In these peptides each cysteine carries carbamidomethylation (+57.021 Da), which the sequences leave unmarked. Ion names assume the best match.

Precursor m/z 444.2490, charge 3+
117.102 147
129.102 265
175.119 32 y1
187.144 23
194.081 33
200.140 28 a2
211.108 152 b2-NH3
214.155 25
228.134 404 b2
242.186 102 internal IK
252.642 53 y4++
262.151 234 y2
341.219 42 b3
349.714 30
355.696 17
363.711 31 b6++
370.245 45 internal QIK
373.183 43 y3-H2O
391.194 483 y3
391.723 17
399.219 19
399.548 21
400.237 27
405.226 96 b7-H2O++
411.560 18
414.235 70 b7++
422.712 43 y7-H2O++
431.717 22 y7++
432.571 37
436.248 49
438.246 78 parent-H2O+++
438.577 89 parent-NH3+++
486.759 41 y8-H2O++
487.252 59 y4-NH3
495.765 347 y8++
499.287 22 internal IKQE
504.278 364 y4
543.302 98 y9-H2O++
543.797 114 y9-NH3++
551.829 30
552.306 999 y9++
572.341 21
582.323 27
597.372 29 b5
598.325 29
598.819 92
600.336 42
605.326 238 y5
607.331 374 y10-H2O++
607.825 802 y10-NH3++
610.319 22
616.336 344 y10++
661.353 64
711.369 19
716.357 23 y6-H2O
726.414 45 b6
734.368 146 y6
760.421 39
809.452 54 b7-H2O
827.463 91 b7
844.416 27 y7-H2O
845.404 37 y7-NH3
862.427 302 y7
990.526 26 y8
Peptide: VQIKQETIESR - 0.99
Modifications: none; Matched intensity: 86%; Order not fixed by the main ion series: none

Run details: Recorded for this sample: run type: standard. Acquired with HCD fragmentation. Origin: chemical peptide synthesis.